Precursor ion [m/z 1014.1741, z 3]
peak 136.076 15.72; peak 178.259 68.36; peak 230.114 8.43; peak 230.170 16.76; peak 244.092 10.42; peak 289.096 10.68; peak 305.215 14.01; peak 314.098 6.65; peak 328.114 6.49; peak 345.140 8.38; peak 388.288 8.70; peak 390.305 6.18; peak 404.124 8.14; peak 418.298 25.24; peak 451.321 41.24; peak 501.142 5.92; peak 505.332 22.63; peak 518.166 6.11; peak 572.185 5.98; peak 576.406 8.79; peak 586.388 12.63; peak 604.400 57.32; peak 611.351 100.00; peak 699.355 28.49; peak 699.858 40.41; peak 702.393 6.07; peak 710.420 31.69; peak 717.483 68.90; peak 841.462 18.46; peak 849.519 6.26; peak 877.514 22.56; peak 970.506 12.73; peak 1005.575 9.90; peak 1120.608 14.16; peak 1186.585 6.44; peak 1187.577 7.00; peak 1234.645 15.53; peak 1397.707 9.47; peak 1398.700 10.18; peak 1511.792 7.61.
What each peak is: 136.076 is imm. Y, 230.114 is int(TQ), 244.092 is int(QD), 289.096 is int(C[+57.0215]Q), 305.215 is tag ion, 345.140 is int(TQD), 390.305 is a1, 404.124 is int(C[+57.0215]QD), 418.298 is b1, 451.321 is y1, 505.332 is b2, 518.166 is int(C[+57.0215]QDN), 576.406 is a3, 586.388 is b3-H2O, 604.400 is b3, 611.351 is y2, 710.420 is y3, 717.483 is b4, 841.462 is y4, 849.519 is a5, 877.514 is b5, 970.506 is y5, 1005.575 is b6, 1120.608 is b7, 1186.585 is y7, 1234.645 is b8, 1397.707 is b9, 1398.700 is b9+i
Proposed sequence: [+304.2071]-LSVLC[+57.0215]QDNYLTQDSEEMVC[+57.0215]K[+304.2071]
Estimated confidence: high, 99%
Calculated monoisotopic mass: 3039.4848 Da
Bonds covered: 15 of 19
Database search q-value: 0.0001
Species: Mus musculus

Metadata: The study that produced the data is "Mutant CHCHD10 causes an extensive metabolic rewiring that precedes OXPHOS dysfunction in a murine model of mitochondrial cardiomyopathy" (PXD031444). The biological material was derived from Mus musculus. Conditions of this sample: material: heart. Digest: trypsin. The fragmentation method was HCD, and the measurements were made on Orbitrap Fusion Lumos.